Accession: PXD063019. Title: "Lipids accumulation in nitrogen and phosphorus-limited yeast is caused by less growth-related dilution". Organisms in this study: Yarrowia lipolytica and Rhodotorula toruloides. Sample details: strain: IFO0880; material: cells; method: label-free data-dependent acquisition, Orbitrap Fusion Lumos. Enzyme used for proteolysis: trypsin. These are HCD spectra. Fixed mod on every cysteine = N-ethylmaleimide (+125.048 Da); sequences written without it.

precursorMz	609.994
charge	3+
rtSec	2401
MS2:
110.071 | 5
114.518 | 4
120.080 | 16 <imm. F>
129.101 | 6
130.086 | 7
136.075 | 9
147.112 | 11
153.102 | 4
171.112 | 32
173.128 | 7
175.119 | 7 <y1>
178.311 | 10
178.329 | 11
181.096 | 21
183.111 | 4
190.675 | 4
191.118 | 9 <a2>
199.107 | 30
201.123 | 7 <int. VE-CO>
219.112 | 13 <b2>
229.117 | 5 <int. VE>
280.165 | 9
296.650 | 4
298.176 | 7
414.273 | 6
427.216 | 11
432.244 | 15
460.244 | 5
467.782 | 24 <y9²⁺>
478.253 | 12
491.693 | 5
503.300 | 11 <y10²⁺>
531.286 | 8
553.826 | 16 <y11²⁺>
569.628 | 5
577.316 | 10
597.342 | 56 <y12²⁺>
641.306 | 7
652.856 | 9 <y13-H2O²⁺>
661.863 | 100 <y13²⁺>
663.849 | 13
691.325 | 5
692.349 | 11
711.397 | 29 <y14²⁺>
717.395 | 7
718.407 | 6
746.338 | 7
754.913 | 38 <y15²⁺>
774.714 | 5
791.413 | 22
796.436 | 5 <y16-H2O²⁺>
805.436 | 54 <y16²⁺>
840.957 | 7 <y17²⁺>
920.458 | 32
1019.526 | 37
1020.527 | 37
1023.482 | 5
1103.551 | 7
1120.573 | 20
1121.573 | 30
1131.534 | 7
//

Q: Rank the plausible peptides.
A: FATSVESTAPPAAAPVRR
Chance of being right: 99%
Alternatives: n/a